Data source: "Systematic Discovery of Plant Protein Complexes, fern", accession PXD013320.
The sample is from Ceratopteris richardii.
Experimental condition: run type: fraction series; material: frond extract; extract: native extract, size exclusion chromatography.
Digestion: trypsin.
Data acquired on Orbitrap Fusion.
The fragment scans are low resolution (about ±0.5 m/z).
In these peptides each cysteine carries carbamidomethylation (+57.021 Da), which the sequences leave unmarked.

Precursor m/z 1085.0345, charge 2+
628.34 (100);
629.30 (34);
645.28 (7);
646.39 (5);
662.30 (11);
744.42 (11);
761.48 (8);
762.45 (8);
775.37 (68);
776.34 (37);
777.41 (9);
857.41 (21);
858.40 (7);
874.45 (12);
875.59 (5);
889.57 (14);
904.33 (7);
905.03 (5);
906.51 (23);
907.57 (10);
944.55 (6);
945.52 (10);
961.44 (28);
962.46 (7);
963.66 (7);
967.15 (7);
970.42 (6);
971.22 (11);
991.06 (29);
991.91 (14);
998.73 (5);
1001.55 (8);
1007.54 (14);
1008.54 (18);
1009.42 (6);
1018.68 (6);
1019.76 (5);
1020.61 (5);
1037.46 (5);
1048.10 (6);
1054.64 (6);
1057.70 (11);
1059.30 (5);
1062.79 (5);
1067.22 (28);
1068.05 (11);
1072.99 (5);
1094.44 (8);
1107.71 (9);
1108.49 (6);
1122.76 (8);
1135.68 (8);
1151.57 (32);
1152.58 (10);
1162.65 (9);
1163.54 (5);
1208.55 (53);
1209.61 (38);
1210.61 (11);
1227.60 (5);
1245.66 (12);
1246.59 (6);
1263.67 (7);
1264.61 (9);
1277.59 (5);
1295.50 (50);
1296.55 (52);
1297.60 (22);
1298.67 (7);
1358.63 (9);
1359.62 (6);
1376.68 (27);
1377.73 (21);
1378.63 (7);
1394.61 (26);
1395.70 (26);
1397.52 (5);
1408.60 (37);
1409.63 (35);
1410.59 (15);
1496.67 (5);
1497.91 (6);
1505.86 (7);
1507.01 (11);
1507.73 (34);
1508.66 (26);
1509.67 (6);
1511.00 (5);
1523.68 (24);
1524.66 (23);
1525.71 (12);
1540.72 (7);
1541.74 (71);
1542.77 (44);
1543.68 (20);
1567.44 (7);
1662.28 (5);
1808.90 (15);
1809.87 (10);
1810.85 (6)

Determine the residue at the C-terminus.
Arginine, R.

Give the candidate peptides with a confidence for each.
DLYGNVVLSGGSTMFPGIADR (confidence 99%)

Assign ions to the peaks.
628.34 -> y6 | 775.37 -> y7 | 906.51 -> y8 | 1007.54 -> y9 | 1094.44 -> y10 | 1151.57 -> y11 | 1208.55 -> y12 | 1295.50 -> y13 | 1408.60 -> y14 | 1507.73 -> y15 | 889.57 -> y18^2+ | 971.22 -> y19^2+ | 662.30 -> b6 | 761.48 -> b7 | 874.45 -> b8 | 961.44 -> b9 | 1162.65 -> b12 | 1263.67 -> b13 | 1394.61 -> b14 | 1541.74 -> b15 | 1808.90 -> b18 | 1277.59 -> y13-H2O | 645.28 -> b6-NH3 | 744.42 -> b7-NH3 | 857.41 -> b8-NH3 | 944.55 -> b9-NH3 | 1001.55 -> b10-NH3 | 1245.66 -> b13-H2O | 1376.68 -> b14-H2O | 1523.68 -> b15-H2O | 629.30 -> y6 13C | 776.34 -> y7 13C | 858.40 -> b8-NH3 13C | 875.59 -> b8 13C | 907.57 -> y8 13C | 962.46 -> b9 13C | 1152.58 -> y11 13C | 1163.54 -> b12 13C | 1209.61 -> y12 13C | 1377.73 -> b14-H2O 13C | 1395.70 -> b14 13C | 1409.63 -> y14 13C | 1508.66 -> y15 13C | 1542.77 -> b15 13C | 1809.87 -> b18 13C

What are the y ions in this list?
y6, y7, y8, y9, y10, y11, y12, y13, y14, y15, y18 and y19.

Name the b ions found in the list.
b6, b7, b8, b9, b12, b13, b14, b15 and b18.

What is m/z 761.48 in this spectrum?
Peak m/z 761.48 -> b7: the first 7 residues (DLYGNVV), charge 1+.

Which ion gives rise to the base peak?
That's y6 at m/z 628.34, in other words the last 6 residues (PGIADR), charge 1+.